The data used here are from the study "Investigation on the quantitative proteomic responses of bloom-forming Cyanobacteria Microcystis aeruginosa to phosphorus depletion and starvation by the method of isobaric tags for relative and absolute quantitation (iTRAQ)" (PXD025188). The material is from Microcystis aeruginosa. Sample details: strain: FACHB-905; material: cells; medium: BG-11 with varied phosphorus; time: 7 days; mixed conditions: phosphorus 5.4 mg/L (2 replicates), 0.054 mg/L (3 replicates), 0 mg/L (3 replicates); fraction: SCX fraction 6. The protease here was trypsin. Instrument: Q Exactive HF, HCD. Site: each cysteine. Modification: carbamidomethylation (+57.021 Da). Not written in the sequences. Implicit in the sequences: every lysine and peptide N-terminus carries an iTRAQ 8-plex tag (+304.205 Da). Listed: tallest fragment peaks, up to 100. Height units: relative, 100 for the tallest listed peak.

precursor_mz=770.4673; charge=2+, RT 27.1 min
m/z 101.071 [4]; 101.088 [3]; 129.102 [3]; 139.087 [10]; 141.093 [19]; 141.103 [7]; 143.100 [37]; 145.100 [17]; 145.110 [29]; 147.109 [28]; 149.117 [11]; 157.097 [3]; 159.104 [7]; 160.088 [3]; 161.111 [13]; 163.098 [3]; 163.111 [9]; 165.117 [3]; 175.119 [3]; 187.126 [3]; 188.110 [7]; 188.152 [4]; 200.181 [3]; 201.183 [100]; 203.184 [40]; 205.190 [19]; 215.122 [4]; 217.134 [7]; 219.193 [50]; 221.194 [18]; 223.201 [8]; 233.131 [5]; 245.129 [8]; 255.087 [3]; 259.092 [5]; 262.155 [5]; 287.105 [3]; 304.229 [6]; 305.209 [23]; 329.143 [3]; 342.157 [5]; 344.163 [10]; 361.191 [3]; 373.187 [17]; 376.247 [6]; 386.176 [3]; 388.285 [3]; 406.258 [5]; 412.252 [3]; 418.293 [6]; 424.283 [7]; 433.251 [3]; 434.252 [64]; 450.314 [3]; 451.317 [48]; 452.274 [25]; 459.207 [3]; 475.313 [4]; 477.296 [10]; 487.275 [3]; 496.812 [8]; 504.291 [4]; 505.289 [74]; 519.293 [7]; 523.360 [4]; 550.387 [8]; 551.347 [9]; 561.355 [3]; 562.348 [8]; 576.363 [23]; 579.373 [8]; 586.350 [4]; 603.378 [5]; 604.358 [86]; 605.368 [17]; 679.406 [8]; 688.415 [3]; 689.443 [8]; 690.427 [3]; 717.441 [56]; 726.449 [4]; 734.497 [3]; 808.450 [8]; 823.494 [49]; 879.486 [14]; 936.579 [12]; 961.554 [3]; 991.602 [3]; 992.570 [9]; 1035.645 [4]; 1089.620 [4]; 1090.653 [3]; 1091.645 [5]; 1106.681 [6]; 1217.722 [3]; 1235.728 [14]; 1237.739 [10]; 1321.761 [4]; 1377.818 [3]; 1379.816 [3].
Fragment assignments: 101.071 -> Imm-Q, 305.209 -> tag ion, 373.187 -> internal-PFQ, 406.258 -> a1, 412.252 -> y4++, 434.252 -> b1, 451.317 -> y1, 477.296 -> a2, 487.275 -> b2-H2O, 505.289 -> b2, 562.348 -> y2-NH3, 576.363 -> a3, 579.373 -> y2, 586.350 -> b3-H2O, 604.358 -> b3, 689.443 -> a4, 717.441 -> b4, 726.449 -> y3, 823.494 -> y4, 936.579 -> y5, 961.554 -> b6, 1035.645 -> y6, 1089.620 -> b7, 1106.681 -> y7
Candidates, best first:
- EAVLPFQK (prob. 0.99)
Monoisotopic mass: 1538.9282 Da
Backbone bonds with an ion: 7 of 7
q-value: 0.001
Precursor neutral mass: 1538.920 Da
Residues whose order the peaks leave open: none